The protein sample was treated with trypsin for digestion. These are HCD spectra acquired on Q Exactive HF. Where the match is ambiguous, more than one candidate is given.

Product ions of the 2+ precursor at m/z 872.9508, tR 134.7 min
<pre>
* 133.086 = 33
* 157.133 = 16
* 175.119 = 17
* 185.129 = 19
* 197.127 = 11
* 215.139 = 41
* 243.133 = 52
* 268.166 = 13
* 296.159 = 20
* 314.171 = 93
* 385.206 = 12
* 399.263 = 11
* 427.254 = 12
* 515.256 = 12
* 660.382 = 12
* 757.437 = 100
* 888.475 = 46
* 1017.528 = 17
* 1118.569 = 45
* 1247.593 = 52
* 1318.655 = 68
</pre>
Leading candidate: EIAIAETEMPGLMAIR
Est. probability: 0.99
Lower-ranked matches: none
Molecular formula: C75H129N19O24S2
Monoisotopic mass: 1743.8899 Da
Intensity explained: 92%
Ions assigned: 175.12 -> y1, 660.38 -> y6, 757.44 -> y7, 888.48 -> y8, 1017.53 -> y9, 1118.57 -> y10, 1247.59 -> y11, 1318.66 -> y12, 243.13 -> b2, 314.17 -> b3, 427.25 -> b4, 296.16 -> b3-H2O, 215.14 -> a2, 399.26 -> a4, 157.13 -> internal IA-CO, 185.13 -> internal IA, 268.17 -> internal PGL, 385.21 -> internal AIAE